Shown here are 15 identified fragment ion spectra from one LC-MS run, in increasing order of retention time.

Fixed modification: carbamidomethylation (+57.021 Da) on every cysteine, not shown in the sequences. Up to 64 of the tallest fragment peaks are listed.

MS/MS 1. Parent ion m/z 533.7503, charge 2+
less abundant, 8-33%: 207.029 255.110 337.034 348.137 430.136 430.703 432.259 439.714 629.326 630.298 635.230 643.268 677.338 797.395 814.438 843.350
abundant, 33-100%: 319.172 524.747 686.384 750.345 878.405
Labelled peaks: 319.172 [y3]; 430.703 [y8-H2O++]; 432.259 [y4]; 439.714 [y8++]; 524.747 [precursor-H2O++]; 750.345 [y7]; 878.405 [y8]
Potential peptides:
1) STQGNM[Oxidation]ISGR	high, 90%
Modifications: oxidation on M6 | Monoisotopic mass: 1065.4873 Da | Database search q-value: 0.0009 | Neutral mass: 1065.486 Da | Order not fixed by the main ion series: S1-T2, G4-M6, S8-R10

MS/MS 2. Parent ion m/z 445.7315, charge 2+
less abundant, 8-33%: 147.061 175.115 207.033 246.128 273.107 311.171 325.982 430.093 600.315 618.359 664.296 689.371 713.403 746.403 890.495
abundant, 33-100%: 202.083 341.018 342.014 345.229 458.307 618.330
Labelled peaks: 202.083 [b3]; 345.229 [y3]; 458.307 [y4]; 618.330 [y5]; 689.371 [y6]; 746.403 [y7]
Potential peptides:
1) SGGACIAVR	high, 90%
Modifications: only the fixed ones | Monoisotopic mass: 889.4440 Da | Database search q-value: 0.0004 | Neutral mass: 889.448 Da | Order not fixed by the main ion series: S1-G2, A7-R9

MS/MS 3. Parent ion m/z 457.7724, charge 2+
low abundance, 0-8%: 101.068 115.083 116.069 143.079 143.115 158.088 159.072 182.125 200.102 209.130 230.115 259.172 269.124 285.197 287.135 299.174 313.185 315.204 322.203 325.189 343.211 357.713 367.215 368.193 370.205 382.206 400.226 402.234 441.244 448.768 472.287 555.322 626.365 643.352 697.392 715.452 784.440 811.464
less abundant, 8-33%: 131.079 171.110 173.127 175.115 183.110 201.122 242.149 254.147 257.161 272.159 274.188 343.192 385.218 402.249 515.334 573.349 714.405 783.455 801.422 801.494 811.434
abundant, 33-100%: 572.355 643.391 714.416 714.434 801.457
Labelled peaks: 173.127 [a2]; 183.110 [b2-H2O]; 200.102 [internal AAG]; 201.122 [b2]; 230.115 [internal SAA]; 242.149 [internal LQ]; 254.147 [b3-H2O]; 257.161 [y2-NH3]; 272.159 [b3]; 274.188 [y2]; 287.135 [internal SAAG]; 299.174 [internal GLQ]; 315.204 [a4]; 322.203 [y6++]; 325.189 [b4-H2O]; 343.192 [b4]; 357.713 [y7++]; 382.206 [b5-H2O]; 385.218 [y3-NH3]; 400.226 [b5]; 402.249 [y3]; 448.768 [precursor-H2O++]; 515.334 [y4]; 555.322 [y5-NH3]; 572.355 [y5]; 626.365 [y6-NH3]; 643.391 [y6]; 697.392 [y7-NH3]; 714.434 [y7]; 783.455 [y8-H2O]; 784.440 [y8-NH3]; 801.457 [y8]
Potential peptides:
1) LSAAGLQVR	very high, 99%
Modifications: none | Monoisotopic mass: 913.5345 Da | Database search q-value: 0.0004 | Neutral mass: 913.530 Da | Order not fixed by the main ion series: V8-R9

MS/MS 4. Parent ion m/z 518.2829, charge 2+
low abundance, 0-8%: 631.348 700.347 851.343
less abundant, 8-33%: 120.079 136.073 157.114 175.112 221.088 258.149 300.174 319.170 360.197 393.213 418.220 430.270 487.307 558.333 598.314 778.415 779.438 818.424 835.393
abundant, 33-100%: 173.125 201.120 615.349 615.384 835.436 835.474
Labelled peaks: 136.073 [immonium Y]; 173.125 [a2]; 201.120 [b2]; 258.149 [b3]; 418.220 [y9++]; 430.270 [y4]; 487.307 [y5]; 558.333 [y6]; 615.349 [y7]; 778.415 [y8]; 818.424 [y9-NH3]; 835.436 [y9]
Potential peptides:
1) SLGYGAGLAAR	very high, 99%
Modifications: none | Monoisotopic mass: 1034.5509 Da | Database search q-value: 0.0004 | Neutral mass: 1034.551 Da | Order not fixed by the main ion series: S1-L2, L8-R11

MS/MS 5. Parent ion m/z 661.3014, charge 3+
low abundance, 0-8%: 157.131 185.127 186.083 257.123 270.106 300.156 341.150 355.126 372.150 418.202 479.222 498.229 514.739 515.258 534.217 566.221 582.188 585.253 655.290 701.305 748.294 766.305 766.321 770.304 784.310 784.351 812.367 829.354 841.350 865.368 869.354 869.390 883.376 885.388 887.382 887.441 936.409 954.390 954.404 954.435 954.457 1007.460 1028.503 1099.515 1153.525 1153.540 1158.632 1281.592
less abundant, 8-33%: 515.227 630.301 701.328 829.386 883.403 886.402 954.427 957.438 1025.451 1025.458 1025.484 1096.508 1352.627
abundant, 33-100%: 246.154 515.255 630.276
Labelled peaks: 157.131 [a2]; 185.127 [b2]; 246.154 [y2]; 257.123 [internal AGQ]; 270.106 [internal DPG]; 300.156 [b3]; 372.150 [internal GQAD]; 418.202 [y4]; 479.222 [y10++]; 498.229 [y5-NH3]; 514.739 [y11++]; 515.258 [y5]; 534.217 [b5]; 630.276 [y6]; 655.290 [precursor-H2O+++]; 701.328 [y7]; 766.305 [b7-H2O]; 784.310 [b7]; 812.367 [y8-NH3]; 829.386 [y8]; 865.368 [b8-H2O]; 869.390 [y9-NH3]; 883.376 [b8]; 886.402 [y9]; 936.409 [b9-H2O]; 954.427 [b9]; 957.438 [y10]; 1007.460 [b10-H2O]; 1025.458 [b10]; 1096.508 [b11]; 1099.515 [y12]; 1153.525 [b12]; 1281.592 [b13]; 1352.627 [b14]
Potential peptides:
1) ALDSM[Oxidation]SYVAAAGQADPGDAR	very high, 99%
Modifications: oxidation on M5 | Monoisotopic mass: 1980.8847 Da | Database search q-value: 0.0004 | Neutral mass: 1980.882 Da | Order not fixed by the main ion series: A1-L2, S4-M5, S6-Y7, G17-D18, A19-R20

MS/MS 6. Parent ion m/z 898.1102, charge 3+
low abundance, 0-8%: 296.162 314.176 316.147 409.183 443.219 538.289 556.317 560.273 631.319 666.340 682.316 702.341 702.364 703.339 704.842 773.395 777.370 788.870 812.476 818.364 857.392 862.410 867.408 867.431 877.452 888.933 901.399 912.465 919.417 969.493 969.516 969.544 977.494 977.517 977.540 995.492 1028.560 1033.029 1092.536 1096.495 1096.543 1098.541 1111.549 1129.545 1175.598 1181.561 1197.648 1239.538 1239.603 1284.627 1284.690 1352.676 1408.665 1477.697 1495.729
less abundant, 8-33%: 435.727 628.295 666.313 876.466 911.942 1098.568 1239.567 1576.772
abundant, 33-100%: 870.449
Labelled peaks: 435.727 [y9++]; 560.273 [y5]; 628.295 [b7]; 631.319 [y6]; 702.364 [y7]; 773.395 [y8]; 867.431 [b10]; 870.449 [y9]; 969.516 [y10]; 977.494 [b12-H2O]; 995.492 [b12]; 1033.029 [y22++]; 1098.541 [y11]; 1181.561 [b14]; 1197.648 [y12]; 1408.665 [b16]; 1477.697 [b17-H2O]; 1495.729 [b17]; 1576.772 [b18-H2O]
Potential peptides:
1) AGAVEAEPAAGAGEQVSVEVPAAAENAAR	high, 90%
Modifications: none | Monoisotopic mass: 2691.3100 Da | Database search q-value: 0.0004 | Neutral mass: 2691.309 Da | Order not fixed by the main ion series: A1-E7, P8-A10, G11-A12, G13-E14, Q15-V16, E25-R29

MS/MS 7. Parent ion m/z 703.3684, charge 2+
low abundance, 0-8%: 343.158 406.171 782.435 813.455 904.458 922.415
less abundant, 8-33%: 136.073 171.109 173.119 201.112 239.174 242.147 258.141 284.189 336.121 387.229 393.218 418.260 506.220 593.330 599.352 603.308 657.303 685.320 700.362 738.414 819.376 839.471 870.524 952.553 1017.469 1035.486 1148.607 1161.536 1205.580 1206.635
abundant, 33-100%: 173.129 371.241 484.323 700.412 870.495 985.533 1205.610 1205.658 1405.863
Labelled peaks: 136.073 [immonium Y]; 173.129 [a2]; 258.141 [b3]; 336.121 [internal GYD]; 371.241 [y3]; 484.323 [y4]; 599.352 [y5]; 603.308 [y11++]; 700.412 [y6]; 870.495 [y8]; 922.415 [b9]; 985.533 [y9]; 1017.469 [b10-H2O]; 1035.486 [b10]; 1148.607 [y10]; 1205.610 [y11]
Potential peptides:
1) TVGYDGLTDIPVR	very high, 99%
Modifications: none | Monoisotopic mass: 1404.7249 Da | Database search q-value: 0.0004 | Neutral mass: 1404.722 Da | Order not fixed by the main ion series: T1-V2, G6-L7, P11-R13

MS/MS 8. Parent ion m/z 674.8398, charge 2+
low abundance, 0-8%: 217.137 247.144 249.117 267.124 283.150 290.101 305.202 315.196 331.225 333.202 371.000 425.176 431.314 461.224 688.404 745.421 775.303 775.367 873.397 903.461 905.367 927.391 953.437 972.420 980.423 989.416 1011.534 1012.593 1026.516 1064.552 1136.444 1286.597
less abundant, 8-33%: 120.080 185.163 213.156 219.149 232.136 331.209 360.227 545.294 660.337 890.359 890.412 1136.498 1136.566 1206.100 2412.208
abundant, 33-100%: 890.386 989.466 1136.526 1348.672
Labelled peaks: 120.080 [immonium F]; 185.163 [a2]; 213.156 [b2]; 219.149 [internal VF-CO]; 232.136 [y2]; 247.144 [internal VF]; 331.209 [y3]; 360.227 [b3]; 545.294 [y5]; 660.337 [y6]; 775.367 [y7]; 890.386 [y8]; 903.461 [b8]; 972.420 [y9-NH3]; 989.466 [y9]; 1136.526 [y10]; 1348.672 [precursor]
Potential peptides:
1) LVFVDDDVDVGR	very high, 99%
Modifications: none | Monoisotopic mass: 1347.6670 Da | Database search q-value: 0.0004 | Neutral mass: 1347.665 Da | Order not fixed by the main ion series: L1-V2, G11-R12

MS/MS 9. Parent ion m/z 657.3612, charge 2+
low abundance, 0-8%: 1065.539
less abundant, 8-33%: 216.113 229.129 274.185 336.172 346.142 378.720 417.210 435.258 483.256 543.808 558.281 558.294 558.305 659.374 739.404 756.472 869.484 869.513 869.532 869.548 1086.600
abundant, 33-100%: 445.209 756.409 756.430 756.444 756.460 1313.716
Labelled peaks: 274.185 [y2]; 346.142 [b3]; 378.720 [y7++]; 417.210 [a4]; 435.258 [y8++]; 445.209 [b4]; 483.256 [internal PASQV]; 558.294 [b5]; 659.374 [y6]; 739.404 [y7-NH3]; 756.430 [y7]; 869.513 [y8]; 1313.716 [precursor]
Potential peptides:
1) [Gln->pyro-Glu]-QYAVLPASQVVR	high, 90%
Modifications: cyclisation to pyroglutamate on the N-terminus | Monoisotopic mass: 1312.7139 Da | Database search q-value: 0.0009 | Neutral mass: 1312.708 Da | Order not fixed by the main ion series: Q1-A3, A7-V10, V11-R12

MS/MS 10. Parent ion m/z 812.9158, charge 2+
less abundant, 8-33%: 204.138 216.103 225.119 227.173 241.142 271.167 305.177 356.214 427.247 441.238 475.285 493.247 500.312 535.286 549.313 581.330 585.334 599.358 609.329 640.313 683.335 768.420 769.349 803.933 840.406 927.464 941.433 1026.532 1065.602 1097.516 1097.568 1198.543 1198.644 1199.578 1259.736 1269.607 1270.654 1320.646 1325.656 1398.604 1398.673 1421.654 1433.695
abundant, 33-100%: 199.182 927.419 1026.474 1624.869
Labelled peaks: 199.182 [a2]; 204.138 [y2]; 227.173 [b2]; 305.177 [y3]; 356.214 [b3]; 427.247 [b4]; 493.247 [y5]; 581.330 [b6-H2O]; 640.313 [y6]; 769.349 [y7]; 840.406 [y8]; 927.419 [y9]; 1026.474 [y10]; 1097.516 [y11]; 1269.607 [y13]; 1320.646 [b13]; 1398.673 [y14]
Potential peptides:
1) LIEATAVSAEFGMTGK	very high, 99%
Modifications: none | Monoisotopic mass: 1623.8178 Da | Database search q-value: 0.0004 | Neutral mass: 1623.817 Da | Order not fixed by the main ion series: G12-M13, G15-K16

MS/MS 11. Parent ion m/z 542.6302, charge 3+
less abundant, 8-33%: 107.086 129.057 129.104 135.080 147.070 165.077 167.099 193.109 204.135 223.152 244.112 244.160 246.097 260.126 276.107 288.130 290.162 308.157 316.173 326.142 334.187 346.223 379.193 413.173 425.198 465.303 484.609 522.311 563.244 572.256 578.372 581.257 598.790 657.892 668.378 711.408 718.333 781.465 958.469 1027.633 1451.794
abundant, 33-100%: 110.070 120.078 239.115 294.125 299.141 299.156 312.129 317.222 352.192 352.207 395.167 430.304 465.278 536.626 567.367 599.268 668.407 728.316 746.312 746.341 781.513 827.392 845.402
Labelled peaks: 110.070 [immonium H]; 120.078 [immonium F]; 129.104 [y1-H2O]; 204.135 [y2]; 239.115 [internal HT]; 294.125 [b3-H2O]; 312.129 [b3]; 317.222 [y3]; 395.167 [b4-H2O]; 413.173 [b4]; 425.198 [internal HTW]; 430.304 [y4]; 484.609 [y12+++]; 536.626 [precursor-H2O+++]; 567.367 [y5]; 581.257 [b5-H2O]; 598.790 [b10++]; 599.268 [b5]; 657.892 [y11++]; 668.407 [y6]; 718.333 [a6]; 728.316 [b6-H2O]; 746.312 [b6]; 827.392 [b7-H2O]; 845.402 [b7]; 958.469 [b8]; 1027.633 [y9]; 1451.794 [y12]
Potential peptides:
1) SSHTWFVLTHLLGK	very high, 99%
Modifications: none | Monoisotopic mass: 1624.8726 Da | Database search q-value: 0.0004 | Neutral mass: 1624.869 Da | Order not fixed by the main ion series: G13-K14

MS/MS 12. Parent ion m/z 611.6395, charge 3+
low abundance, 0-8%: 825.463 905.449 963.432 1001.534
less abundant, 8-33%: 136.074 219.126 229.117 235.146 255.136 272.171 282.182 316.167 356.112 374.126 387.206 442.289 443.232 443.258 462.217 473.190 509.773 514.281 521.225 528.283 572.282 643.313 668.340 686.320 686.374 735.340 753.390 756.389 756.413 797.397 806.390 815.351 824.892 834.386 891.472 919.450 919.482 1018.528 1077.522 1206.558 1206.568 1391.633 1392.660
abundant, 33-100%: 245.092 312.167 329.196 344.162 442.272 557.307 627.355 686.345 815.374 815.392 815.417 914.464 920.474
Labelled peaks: 136.074 [immonium Y]; 229.117 [internal VE]; 272.171 [y2]; 282.182 [b3]; 312.167 [y3-NH3]; 329.196 [y3]; 344.162 [internal PM[Oxidation]V]; 442.272 [y4]; 443.232 [internal PM[Oxidation]VV]; 473.190 [internal VEED]; 521.225 [internal EYVE]; 528.283 [b5]; 557.307 [y5]; 627.355 [b6]; 668.340 [y6-H2O]; 686.345 [y6]; 735.340 [internal PM[Oxidation]VVEY]; 756.389 [b7]; 815.392 [y7]; 824.892 [y14++]; 914.464 [y8]; 919.450 [b8]; 1018.528 [b9]; 1077.522 [y9]; 1206.568 [y10]; 1391.633 [b12]
Potential peptides:
1) IAPM[Oxidation]VVEYVEEDIGPR	very high, 99%
Modifications: oxidation on M4 | Monoisotopic mass: 1831.9026 Da | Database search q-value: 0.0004 | Neutral mass: 1831.897 Da | Order not fixed by the main ion series: I1-A2, M4-V5, P15-R16

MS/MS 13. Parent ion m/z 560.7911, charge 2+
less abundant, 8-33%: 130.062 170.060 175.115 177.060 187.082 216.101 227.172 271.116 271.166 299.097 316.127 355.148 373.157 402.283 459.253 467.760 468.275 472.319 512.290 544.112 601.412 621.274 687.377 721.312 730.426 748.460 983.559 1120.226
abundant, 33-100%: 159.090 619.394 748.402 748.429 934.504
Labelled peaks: 159.090 [immonium W]; 175.115 [y1]; 227.172 [internal LL]; 316.127 [internal WE]; 373.157 [b3]; 459.253 [y7-NH3++]; 467.760 [y7++]; 472.319 [y4]; 619.394 [y5]; 730.426 [y6-H2O]; 748.429 [y6]; 934.504 [y7]
Potential peptides:
1) DAWEFALLR	very high, 99%
Modifications: none | Monoisotopic mass: 1119.5713 Da | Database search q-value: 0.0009 | Neutral mass: 1119.568 Da | Order not fixed by the main ion series: D1-A2, A6-L8

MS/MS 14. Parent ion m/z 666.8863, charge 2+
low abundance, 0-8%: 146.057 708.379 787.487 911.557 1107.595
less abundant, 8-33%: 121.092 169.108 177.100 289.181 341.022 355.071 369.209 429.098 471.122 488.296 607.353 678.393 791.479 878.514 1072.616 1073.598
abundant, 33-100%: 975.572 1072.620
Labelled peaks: 607.353 [y5]; 678.393 [y6]; 791.479 [y7]; 878.514 [y8]; 975.572 [y9]; 1072.616 [y10]
Potential peptides:
1) LFPPSLAVVFSR	very high, 99%
Modifications: none | Monoisotopic mass: 1331.7602 Da | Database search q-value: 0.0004 | Neutral mass: 1331.758 Da | Order not fixed by the main ion series: L1-F2, V8-R12

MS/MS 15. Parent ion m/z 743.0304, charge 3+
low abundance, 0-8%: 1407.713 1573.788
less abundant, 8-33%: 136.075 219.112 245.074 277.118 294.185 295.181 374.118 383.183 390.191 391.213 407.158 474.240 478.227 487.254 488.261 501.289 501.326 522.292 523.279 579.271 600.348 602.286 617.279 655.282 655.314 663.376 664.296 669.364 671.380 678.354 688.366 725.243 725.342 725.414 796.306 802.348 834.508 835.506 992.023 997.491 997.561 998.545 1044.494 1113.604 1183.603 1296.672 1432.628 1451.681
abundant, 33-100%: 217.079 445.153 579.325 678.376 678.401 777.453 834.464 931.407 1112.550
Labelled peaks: 136.075 [immonium Y]; 217.079 [a2]; 245.074 [b2]; 277.118 [internal FE]; 294.185 [y2]; 374.118 [b3]; 407.158 [internal ADYG]; 445.153 [b4]; 487.254 [internal PIFE]; 522.292 [y4]; 579.325 [y5]; 655.282 [b6]; 678.376 [y6]; 777.453 [y7]; 802.348 [b7]; 834.464 [y8]; 931.407 [b8]; 992.023 [y18++]; 1044.494 [b9]; 1112.550 [y10]; 1183.603 [y11]; 1296.672 [y12]; 1407.713 [y13-H2O]; 1432.628 [b13-H2O]
Potential peptides:
1) DEEAPIFEIADYGVVGDLFK	very high, 99%
Modifications: none | Monoisotopic mass: 2226.0732 Da | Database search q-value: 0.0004 | Neutral mass: 2226.069 Da | Order not fixed by the main ion series: D1-E2, P5-I6, D11-Y12, D17-L18, F19-K20

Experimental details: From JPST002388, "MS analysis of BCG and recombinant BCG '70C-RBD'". The study checks expression of a recombinant fusion protein (MPB70 C-terminal region with the SARS-CoV-2 spike receptor-binding domain) in Mycobacterium bovis BCG. Culture filtrate and cell lysate of parental BCG and recombinant BCG 70C-RBD were separated by SDS-PAGE, and bands near 40 and 60 kDa were analysed by LC-MS/MS. Sample conditions: organism: Mycobacterium bovis BCG; medium: Sauton medium; extract: SDS-PAGE gel band, in-gel trypsin digest. Peptides were generated by digestion with trypsin. Mass spectrometer: TripleTOF 5600.